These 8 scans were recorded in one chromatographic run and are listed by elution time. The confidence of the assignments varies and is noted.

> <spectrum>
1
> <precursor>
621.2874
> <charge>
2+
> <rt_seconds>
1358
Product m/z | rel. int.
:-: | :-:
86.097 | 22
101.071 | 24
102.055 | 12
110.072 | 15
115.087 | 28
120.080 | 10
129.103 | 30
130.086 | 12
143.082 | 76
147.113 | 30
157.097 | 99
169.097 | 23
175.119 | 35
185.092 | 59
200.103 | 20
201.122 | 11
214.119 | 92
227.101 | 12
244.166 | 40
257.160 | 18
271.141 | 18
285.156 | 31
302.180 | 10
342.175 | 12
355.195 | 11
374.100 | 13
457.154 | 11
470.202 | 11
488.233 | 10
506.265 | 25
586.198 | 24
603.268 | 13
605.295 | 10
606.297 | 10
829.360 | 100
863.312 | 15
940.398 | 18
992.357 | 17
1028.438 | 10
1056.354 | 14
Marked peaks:
- y1, 147.113
- y2, 244.166
- y4, 488.233
- y5, 603.268
- y7, 829.360
- b2, 143.082
- b3, 214.119
- b4, 285.156
- y1-H2O, 129.103
- y1-NH3, 130.086
- y3-H2O, 355.195
- y8-NH3, 940.398
- y8-H2O²⁺, 470.202
- a2, 115.087
- a4, 257.160
- int. AQ, 200.103
- int. PE, 227.101
- int. AAQ, 271.141
- int. AAAQ, 342.175
- int. PEDD, 457.154
- int. PEDDE, 586.198
- imm(Q), 101.071
- imm(E), 102.055
What it could be:
- AAAAQPEDDEPK | 99%
Chemical formula: C51H80N14O22 | Precursor error: +2.5 ppm | Bonds covered: 8 of 11 | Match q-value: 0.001 | Peptide ends: one end was not made by the enzyme

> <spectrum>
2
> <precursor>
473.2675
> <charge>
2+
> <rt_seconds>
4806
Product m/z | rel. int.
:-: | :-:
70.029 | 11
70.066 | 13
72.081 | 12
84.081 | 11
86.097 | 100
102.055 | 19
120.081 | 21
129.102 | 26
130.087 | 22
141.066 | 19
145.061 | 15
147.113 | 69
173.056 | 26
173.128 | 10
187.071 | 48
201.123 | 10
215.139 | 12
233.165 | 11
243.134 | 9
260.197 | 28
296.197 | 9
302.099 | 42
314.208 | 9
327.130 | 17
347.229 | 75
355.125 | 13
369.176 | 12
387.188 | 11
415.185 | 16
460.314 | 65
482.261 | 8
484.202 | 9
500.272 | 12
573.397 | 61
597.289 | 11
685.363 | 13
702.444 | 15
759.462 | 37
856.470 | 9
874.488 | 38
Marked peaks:
- y1, 147.113
- y2, 260.197
- y3, 347.229
- y4, 460.314
- y5, 573.397
- y6, 702.444
- y7, 759.462
- y8, 874.488
- b2, 187.071
- y1-H2O, 129.102
- y1-NH3, 130.087
- y8-H2O, 856.470
- b4-H2O, 355.125
- int. N[+0.9840]G-CO, 145.061
- int. N[+0.9840]G, 173.056
- int. LS-CO, 173.128
- int. LS, 201.123
- int. EI-CO, 215.139
- int. EI, 243.134
- int. ILS-H2O, 296.197
- int. N[+0.9840]GE, 302.099
- int. ILS, 314.208
- int. N[+0.9840]GEI, 415.185
- imm(K-NH3), 84.081
- imm(L/I), 86.097
- imm(E), 102.055
What it could be:
- AN[+0.9840]GEILSIK | 99%
Chemical formula: C41H72N10O15 | Precursor error: +2.7 ppm | Bonds covered: 8 of 8 | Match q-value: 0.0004

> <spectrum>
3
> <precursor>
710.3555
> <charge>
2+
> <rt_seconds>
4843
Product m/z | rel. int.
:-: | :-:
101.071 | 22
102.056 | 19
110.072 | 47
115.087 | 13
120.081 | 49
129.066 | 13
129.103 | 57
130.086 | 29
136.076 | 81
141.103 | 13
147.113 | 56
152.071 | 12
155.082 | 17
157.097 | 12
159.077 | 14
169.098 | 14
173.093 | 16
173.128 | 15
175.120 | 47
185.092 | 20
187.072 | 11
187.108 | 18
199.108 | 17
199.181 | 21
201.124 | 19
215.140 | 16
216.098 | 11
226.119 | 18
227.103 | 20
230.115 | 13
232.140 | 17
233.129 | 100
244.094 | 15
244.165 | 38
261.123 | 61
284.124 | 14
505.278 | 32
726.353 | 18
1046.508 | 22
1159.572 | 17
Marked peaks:
- y1, 147.113
- y2, 244.165
- y9, 1046.508
- b2, 261.123
- y1-H2O, 129.103
- y1-NH3, 130.086
- a2, 233.129
- imm(Q), 101.071
- imm(E), 102.056
- imm(Y), 136.076
What it could be:
- PYIDETIDQTPK | 75%
- another sequence or form | 25%

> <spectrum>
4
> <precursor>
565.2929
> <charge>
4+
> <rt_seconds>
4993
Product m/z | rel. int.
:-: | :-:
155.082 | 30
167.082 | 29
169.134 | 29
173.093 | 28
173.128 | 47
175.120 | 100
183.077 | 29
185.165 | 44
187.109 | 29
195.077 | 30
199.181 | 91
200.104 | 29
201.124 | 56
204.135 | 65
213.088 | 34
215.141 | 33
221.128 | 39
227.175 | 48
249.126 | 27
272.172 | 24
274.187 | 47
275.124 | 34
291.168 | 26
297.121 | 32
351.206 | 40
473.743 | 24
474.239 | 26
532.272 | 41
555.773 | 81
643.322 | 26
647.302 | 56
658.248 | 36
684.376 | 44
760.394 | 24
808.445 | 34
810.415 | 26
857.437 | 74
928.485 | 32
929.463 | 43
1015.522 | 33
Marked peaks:
- y1, 175.120
- y2, 274.187
- y4, 532.272
- y5, 647.302
- y6, 760.394
- y7, 857.437
- y8, 928.485
- y9, 1015.522
- b2, 227.175
- a2, 199.181
What it could be:
- ILTFIHEHNHSAPIDEEVR via the M+1 peak | 99%
Chemical formula: C100H153N29O31 | Bonds covered: 9 of 18 | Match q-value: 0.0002

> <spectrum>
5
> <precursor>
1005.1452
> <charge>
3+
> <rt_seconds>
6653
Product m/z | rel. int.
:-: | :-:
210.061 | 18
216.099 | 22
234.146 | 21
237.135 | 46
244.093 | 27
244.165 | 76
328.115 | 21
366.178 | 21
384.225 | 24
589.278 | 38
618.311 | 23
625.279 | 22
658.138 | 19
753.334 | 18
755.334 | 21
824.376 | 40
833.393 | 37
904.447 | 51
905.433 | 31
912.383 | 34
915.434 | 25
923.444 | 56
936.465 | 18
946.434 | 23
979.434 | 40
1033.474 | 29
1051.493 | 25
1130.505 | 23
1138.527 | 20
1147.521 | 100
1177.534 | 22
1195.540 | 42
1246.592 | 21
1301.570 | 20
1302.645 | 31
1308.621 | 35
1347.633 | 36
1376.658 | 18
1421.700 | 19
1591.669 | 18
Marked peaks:
- y2, 244.165
- y6, 618.311
- y8, 833.393
- y9, 904.447
- y10, 1033.474
- y11, 1147.521
- y12, 1246.592
- y13, 1347.633
- b3, 366.178
- b5, 625.279
- b6, 753.334
- b7, 824.376
- b8, 923.444
- b9, 1051.493
- b10, 1138.527
- b11, 1195.540
- b12, 1308.621
- b13, 1421.700
- y4-H2O, 384.225
- y11-NH3, 1130.505
- b8-H2O, 905.433
- b11-H2O, 1177.534
- b11-H2O²⁺, 589.278
- int. QS, 216.099
- int. VH, 237.135
- int. NE, 244.093
What it could be:
- EVHMQQAVQSGILDETVNEANTSEGTPK via the M+1 peak | 99%
Chemical formula: C124H202N36O49S | Bonds covered: 18 of 27 | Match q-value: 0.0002

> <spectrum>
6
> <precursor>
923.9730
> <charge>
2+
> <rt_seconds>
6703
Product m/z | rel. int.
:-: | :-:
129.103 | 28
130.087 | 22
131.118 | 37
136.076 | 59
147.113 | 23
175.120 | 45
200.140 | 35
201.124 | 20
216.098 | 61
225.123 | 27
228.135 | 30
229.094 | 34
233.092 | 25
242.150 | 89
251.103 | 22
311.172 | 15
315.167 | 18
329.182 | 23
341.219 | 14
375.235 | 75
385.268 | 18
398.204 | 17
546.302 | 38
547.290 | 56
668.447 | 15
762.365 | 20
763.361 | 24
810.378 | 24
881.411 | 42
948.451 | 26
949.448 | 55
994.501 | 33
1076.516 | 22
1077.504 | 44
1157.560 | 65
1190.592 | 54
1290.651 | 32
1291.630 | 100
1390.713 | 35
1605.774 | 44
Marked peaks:
- y1, 175.120
- y3, 375.235
- y5, 547.290
- y7, 763.361
- y8, 949.448
- y9, 1077.504
- y10, 1190.592
- y11, 1291.630
- y12, 1390.713
- y14, 1605.774
- b2, 242.150
- b3, 329.182
- b2-NH3, 225.123
- b3-H2O, 311.172
- int. QV-CO, 200.140
- int. VT, 201.124
- int. QS, 216.098
- int. QV, 228.135
- int. SQV, 315.167
What it could be:
- LQSQVTLQWTDGN[+0.9840]TVR | 95%
Chemical formula: C79H127N23O28 | Precursor error: +5.1 ppm | Bonds covered: 11 of 15 | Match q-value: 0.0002

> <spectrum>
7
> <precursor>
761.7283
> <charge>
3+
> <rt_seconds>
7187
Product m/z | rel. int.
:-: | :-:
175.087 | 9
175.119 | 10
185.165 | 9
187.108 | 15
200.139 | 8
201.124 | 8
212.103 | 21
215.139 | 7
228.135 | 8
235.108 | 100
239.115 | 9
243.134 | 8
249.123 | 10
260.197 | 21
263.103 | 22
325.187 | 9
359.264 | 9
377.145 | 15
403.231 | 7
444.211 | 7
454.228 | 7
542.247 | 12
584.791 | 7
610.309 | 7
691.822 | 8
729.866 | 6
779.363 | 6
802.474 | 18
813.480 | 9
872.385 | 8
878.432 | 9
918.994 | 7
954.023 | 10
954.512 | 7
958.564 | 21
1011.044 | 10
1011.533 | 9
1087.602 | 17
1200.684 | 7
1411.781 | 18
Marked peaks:
- y2, 260.197
- y3, 359.264
- y7, 802.474
- y9, 958.564
- y10, 1087.602
- y11, 1200.684
- y13, 1411.781
- y17²⁺, 954.023
- y18²⁺, 1011.044
- b2, 263.103
- b3, 377.145
- b7, 872.385
- b9²⁺, 542.247
- b12²⁺, 691.822
- a2, 235.108
- int. VS, 187.108
- int. NI-CO, 200.139
- int. PN, 212.103
- int. IE-CO, 215.139
- int. NI, 228.135
- int. TH, 239.115
- int. IE, 243.134
- int. PNI, 325.187
- int. SNLE, 444.211
- int. PNIE, 454.228
What it could be:
- DFNAK[+58.0055]THPNIEGVSNLEVIK | 70%
- another sequence or form | 30%

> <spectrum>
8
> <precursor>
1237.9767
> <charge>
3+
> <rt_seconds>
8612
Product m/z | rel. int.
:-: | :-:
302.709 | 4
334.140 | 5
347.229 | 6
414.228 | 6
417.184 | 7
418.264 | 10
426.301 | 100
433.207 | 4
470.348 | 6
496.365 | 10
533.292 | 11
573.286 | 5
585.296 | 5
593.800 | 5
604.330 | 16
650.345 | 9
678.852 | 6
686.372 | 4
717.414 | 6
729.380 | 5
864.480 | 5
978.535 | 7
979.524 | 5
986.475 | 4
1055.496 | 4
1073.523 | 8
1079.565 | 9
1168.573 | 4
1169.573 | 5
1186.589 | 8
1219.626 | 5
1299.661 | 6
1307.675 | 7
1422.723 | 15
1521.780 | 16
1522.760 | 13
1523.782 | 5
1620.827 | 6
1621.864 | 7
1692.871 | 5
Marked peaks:
- y3, 347.229
- y4, 418.264
- y5, 533.292
- y6, 604.330
- y7, 717.414
- y8, 864.480
- y9, 978.535
- y10, 1079.565
- y12, 1307.675
- y13, 1422.723
- y14, 1521.780
- y15, 1620.827
- b7, 729.380
- b10, 986.475
- b11, 1073.523
- b12, 1186.589
- b13, 1299.661
- b11-H2O, 1055.496
- b12-H2O, 1168.573
- b12-NH3, 1169.573
- int. DFA, 334.140
- int. DFAV, 433.207
What it could be:
- IIAQSTDAADSLLGSSIIDFAVVDDLTNFIADAVTK via the M+2 peak | 90%
Chemical formula: C164H265N39O58 | Bonds covered: 17 of 35 | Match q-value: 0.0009

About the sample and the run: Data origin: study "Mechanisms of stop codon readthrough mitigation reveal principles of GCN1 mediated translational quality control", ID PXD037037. Species in the dataset: Caenorhabditis elegans and Homo sapiens. Digestion protease: trypsin. Instrument used: Q Exactive HF. Fragmentation used: HCD.